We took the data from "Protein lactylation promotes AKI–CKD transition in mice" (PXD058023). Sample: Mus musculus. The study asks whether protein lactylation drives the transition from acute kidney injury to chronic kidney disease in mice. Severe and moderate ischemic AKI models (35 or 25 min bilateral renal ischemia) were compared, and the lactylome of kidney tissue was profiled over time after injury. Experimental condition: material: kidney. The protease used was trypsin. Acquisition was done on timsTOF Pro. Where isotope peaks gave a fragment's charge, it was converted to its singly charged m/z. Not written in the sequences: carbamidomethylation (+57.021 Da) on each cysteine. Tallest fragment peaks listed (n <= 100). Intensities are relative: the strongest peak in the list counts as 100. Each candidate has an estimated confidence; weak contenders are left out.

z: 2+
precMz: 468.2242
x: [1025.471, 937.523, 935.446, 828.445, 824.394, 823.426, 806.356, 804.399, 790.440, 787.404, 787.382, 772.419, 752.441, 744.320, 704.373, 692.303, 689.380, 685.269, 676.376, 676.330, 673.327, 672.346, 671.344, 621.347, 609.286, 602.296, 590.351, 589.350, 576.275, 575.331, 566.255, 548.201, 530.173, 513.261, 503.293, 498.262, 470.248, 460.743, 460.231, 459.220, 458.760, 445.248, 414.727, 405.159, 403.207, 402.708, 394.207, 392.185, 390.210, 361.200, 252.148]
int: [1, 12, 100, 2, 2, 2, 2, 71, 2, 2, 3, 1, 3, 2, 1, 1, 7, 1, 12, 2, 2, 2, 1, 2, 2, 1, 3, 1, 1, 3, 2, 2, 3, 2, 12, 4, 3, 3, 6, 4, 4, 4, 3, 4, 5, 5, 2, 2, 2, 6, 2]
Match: MGK(+86.04)GDWR
Est. probability: 0.85
Alternative assignments: none
PTMs: hydroxyisobutyrylation on K3
Calculated mass: 934.4331 Da
Precursor mass error: +0.8 ppm
Share of listed intensity explained: 62%
Bond coverage: 4 of 6
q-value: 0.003
Matched peaks: y2 at 361.200, y6^2 at 402.708, b3 at 403.207, prec-H2O^2 at 459.220, b4 at 460.231, b6-NH3 at 744.320, y6-NH3 at 787.382, y6 at 804.399, prec at 935.446